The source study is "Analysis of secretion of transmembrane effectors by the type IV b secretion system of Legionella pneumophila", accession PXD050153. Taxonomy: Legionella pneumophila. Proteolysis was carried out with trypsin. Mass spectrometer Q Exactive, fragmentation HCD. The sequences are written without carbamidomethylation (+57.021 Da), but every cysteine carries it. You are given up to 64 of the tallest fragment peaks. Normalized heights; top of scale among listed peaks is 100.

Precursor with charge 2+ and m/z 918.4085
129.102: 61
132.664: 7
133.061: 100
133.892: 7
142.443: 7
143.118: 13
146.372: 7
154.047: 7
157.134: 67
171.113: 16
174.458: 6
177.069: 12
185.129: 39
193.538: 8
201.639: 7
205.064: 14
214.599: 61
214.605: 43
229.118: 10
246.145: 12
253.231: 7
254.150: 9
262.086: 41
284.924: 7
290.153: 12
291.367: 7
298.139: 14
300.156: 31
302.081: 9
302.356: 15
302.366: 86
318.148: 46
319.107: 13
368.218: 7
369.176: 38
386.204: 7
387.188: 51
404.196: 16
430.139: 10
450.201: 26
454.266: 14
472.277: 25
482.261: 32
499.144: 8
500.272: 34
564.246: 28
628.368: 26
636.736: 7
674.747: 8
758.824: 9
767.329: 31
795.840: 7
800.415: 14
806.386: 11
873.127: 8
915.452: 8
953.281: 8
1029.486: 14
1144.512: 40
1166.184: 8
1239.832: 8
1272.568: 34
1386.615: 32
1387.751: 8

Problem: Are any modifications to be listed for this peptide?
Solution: Yes, record oxidation on M14.

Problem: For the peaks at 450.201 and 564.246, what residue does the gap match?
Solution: Delta = 114.045; match: asparagine (N) (residue mass 114.043).

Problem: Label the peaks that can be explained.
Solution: y1 +N 133.061; y2 +I 246.145; y4 +M(+15.99)G 450.201; y5 +N 564.246; b2 +AL 185.129; b3 +D 300.156; b4 +S 387.188; b5 +L 500.272; b6 +K 628.368; b8 +GD 800.415; b10 +ND 1029.486; b11 +D 1144.512; b12 +Q 1272.568; b13 +N 1386.615; b14++ +M(+15.99) 767.329; b15++ +G 795.840; y2-NH3 229.118; y4-CH4SO 386.204; b4-H2O 369.176; b5-H2O 482.261; a2 157.134; a5 472.277; internal GI-CO 143.118; internal GI 171.113; internal M(+15.99)G-CO 177.069; internal M(+15.99)G 205.064; internal NM(+15.99) 262.086; internal M(+15.99)GI 318.148; internal NM(+15.99)G 319.107

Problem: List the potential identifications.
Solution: {"ALDSLKGDNDDQNM(+15.99)GIN": "99%"}

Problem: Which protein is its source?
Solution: Chaperonin GroEL (groEL, P69050), residues 424 to 440; the same sequence is also encoded elsewhere (other genes: 2).